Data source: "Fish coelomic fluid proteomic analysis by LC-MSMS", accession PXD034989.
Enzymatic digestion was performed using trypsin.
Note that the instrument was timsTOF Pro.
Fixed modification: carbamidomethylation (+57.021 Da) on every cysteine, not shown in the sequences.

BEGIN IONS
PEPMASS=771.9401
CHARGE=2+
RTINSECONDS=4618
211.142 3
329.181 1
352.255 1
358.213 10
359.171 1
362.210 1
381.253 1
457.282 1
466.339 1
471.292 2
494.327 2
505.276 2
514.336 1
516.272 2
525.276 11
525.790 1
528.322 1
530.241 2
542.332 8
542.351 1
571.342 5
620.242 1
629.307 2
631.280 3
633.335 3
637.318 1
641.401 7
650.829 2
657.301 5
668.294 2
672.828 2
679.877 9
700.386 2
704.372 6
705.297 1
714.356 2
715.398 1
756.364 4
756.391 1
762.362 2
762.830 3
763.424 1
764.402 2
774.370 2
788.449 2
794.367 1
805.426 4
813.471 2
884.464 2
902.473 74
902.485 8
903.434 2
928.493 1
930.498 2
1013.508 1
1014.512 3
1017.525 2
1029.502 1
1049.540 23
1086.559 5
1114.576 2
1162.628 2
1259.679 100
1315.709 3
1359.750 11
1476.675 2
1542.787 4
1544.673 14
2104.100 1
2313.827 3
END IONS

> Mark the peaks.
505.276 y4, 633.335 y5, 704.372 y6, 805.426 y7, 902.473 y8, 1049.540 y9, 525.276 y9^2+, 1162.628 y10, 1259.679 y11, 679.877 y12^2+, 715.398 y13^2+, 381.253 b4, 494.327 b5, 641.401 b6, 884.464 y8-18, 516.272 y9-18^2+, 466.339 a5, 763.424 prec-17^2+, 211.142 int PL, 358.213 int PLF, 359.171 int CVV, 457.282 int VPLF, 657.301 int PTAQCV

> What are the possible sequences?
LAVPLFPTAQCVVK [99%]
Looks chimeric with: IIGGLASDLEPIVDK (2+), giving 571.342 y5, 700.386 y6, 813.471 y7, 928.493 y8, 1086.559 y10